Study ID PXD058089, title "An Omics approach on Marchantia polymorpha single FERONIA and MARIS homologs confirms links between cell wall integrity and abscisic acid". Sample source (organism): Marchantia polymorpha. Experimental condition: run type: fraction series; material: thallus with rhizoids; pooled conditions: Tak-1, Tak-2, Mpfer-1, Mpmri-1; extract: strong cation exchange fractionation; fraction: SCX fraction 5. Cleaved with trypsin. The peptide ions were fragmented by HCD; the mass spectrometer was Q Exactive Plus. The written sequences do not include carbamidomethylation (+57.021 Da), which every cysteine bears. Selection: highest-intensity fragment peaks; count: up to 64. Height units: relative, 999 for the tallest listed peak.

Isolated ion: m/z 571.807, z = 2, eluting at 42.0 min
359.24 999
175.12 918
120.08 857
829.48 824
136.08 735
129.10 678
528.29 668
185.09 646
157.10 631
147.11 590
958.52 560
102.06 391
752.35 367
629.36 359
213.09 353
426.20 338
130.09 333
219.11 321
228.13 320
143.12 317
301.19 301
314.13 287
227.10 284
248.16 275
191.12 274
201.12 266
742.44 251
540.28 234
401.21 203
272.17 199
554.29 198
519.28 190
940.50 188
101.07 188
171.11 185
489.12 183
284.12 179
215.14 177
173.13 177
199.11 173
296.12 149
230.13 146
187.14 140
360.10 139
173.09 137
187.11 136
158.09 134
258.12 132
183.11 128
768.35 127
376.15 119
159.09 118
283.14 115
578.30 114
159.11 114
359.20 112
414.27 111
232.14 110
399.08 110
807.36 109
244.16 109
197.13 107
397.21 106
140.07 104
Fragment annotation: 829.48 is y8 | 129.10 is y1-18 | 528.29 is y10(2+) | 185.09 is b2 | 157.10 is a2 | 147.11 is y1 | 958.52 is y9 | 629.36 is y6 | 130.09 is y1-17 | 301.19 is y3 | 314.13 is b3 | 742.44 is y7 | 519.28 is y10-18(2+) | 940.50 is y9-18 | 296.12 is b3-18 | 414.27 is y4 | 244.16 is y2
Likeliest peptide: SPQ[+0.9840]SINTLGPK (high)
Modifications: deamidation on Q3 | Elemental formula: C49H83N13O18 | Calculated monoisotopic mass: 1141.5979 Da | Matched intensity: 37% | Cleavages seen: 9 of 10 | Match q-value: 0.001 | Residues whose order the peaks leave open: N6-T7